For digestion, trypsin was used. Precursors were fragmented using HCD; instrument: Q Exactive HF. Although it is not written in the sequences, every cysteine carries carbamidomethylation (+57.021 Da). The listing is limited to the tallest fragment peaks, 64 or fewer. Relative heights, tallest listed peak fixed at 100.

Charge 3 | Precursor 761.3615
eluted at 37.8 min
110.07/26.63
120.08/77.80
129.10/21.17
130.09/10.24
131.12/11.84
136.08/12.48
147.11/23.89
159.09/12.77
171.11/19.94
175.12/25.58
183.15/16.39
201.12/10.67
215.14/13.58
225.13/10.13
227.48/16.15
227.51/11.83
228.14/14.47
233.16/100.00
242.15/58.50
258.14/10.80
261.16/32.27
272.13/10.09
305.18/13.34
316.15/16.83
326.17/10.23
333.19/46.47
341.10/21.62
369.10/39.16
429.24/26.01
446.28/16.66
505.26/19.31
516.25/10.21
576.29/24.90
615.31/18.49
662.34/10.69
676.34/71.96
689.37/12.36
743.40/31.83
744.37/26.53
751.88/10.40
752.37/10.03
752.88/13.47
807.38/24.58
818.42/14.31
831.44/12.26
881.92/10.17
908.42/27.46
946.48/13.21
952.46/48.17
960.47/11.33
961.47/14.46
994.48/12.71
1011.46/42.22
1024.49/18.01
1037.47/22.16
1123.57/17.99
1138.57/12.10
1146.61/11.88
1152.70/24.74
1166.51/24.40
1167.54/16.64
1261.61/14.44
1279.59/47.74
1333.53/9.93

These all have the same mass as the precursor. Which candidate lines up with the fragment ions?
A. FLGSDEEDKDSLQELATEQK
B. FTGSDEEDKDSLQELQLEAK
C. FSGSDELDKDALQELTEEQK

A, sequence FLGSDEEDKDSLQELATEQK.

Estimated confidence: very high
Fragment assignments:
y1 147.11
y4 505.26
y5 576.29
y6 689.37
y7 818.42
y8 946.48
y10 1146.61
y11 1261.61
y13^2 752.88
y15^2 881.92
y18^2 1011.46
b2 261.16
y1-H2O 129.10
y1-NH3 130.09
y2-NH3 258.14
y13-NH3^2 744.37
a2 233.16
internal DSL 316.15
imm F 120.08